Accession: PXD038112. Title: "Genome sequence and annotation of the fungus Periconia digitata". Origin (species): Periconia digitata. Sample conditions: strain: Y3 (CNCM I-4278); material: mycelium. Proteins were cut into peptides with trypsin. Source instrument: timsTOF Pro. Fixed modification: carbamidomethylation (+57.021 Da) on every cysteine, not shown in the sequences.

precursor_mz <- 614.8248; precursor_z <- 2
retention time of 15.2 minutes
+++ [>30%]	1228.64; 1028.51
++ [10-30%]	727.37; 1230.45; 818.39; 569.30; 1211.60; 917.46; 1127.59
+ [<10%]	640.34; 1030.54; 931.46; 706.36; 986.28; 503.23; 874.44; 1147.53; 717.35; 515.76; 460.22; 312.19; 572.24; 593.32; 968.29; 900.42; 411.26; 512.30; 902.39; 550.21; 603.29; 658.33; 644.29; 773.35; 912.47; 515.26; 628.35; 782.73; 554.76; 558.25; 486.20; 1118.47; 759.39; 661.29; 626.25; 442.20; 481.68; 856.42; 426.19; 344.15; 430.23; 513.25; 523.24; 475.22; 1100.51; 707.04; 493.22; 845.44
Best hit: TPIVTNGDINGK (90%)
Chemical formula: C52H89N15O19 | Explained intensity: 40% | Bond coverage: 6 of 11 | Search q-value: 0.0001 | Source protein: GTPase-activating protein GYP5 (PDIGIT_LOCUS1644, A0A9W4XEC2) | Location: 414-425 | Taxon: Periconia digitata | Measured neutral mass: 1227.635 Da | Residues the ladder does not order: G7-K12
What each peak is: 312.19 [b3], 411.26 [b4], 512.30 [b5], 603.29 [y6], 717.35 [y7], 818.39 [y8], 900.42 [y9-NH3], 917.46 [y9], 1030.54 [y10], 1127.59 [y11], 1228.64 [parent]